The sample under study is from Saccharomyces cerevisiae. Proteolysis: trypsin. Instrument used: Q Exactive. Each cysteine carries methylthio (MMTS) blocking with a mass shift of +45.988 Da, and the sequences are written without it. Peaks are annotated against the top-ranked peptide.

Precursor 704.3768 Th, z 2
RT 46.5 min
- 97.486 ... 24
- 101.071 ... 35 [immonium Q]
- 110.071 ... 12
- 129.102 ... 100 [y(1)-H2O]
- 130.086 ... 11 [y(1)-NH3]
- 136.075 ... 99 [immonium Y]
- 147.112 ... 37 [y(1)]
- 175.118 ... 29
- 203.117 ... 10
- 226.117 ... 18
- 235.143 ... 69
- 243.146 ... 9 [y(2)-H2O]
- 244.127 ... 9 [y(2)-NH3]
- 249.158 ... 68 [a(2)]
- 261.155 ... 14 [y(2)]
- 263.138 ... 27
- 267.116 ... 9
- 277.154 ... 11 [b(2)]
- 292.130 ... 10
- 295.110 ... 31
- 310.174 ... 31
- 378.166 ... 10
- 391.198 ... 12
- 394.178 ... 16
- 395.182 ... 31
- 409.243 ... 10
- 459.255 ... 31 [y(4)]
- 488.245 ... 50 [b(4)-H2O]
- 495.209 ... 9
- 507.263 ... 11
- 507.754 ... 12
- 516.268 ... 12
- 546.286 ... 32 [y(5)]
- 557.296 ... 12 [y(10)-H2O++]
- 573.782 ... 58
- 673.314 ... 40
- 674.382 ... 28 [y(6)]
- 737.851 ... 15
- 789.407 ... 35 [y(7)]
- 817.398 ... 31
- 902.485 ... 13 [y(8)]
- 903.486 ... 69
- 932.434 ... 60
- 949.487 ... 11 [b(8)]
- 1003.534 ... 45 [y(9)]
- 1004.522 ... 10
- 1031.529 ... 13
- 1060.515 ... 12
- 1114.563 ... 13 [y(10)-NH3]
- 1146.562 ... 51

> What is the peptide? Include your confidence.
LYQTLDKSPTNK (99%)

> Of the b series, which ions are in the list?
b2 and b8.

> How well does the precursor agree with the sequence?
Referenced to the computed m/z of 704.3775, the error is -1.1 ppm.

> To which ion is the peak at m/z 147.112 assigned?
Peak m/z 147.112 -> y(1): the last residue (K), charge 1+.

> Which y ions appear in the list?
y1, y2, y4, y5, y6, y7, y8 and y9.